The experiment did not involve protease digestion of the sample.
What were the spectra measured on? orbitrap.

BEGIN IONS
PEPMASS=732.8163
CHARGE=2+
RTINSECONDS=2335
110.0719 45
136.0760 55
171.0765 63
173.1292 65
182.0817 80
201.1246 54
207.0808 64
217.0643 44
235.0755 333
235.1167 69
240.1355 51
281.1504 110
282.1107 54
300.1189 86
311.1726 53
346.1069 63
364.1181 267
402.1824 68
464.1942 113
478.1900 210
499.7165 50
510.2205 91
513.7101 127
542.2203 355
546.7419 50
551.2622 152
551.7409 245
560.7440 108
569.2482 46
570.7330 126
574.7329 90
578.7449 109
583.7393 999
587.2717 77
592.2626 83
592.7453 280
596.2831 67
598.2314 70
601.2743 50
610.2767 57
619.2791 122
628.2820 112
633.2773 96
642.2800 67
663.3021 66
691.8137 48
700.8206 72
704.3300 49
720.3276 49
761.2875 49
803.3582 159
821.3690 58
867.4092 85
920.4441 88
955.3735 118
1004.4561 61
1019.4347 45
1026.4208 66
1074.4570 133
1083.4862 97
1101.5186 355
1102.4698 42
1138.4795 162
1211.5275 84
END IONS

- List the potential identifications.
  M(ox)SEPHYGHAGTVY, probability 0.99

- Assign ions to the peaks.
  583.7393 b11-H2O++
1101.5186 y10
542.2203 b10++
235.0755 b2
592.7453 b11++
364.1181 b3
478.1900 b8++
551.2622 y10++
513.7101 b9++
955.3735 b8
281.1504 y2
633.2773 b12-H2O++
300.1189 b3-CH4SO
867.4092 y8
592.2626 internal-PHYGH
182.0817 y1
700.8206 precursor-CH4SO++
598.2314 b5
642.2800 b12++
663.3021 internal-PHYGHA
1026.4208 b9
173.1292 internal-TV-CO
207.0808 a2
346.1069 b3-H2O
171.0765 b2-CH4SO
1004.4561 y9
136.0760 immonium Y
201.1246 internal-TV
704.3300 y7
761.2875 b6
1019.4347 b10-CH4SO
110.0719 immonium H
217.0643 b2-H2O

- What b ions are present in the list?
  b2, b3, b5, b6, b8, b9, b10, b11 and b12.

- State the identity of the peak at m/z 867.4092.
  At m/z 867.4092 the ion is y8, which denotes the last 8 residues (YGHAGTVY), charge 1+.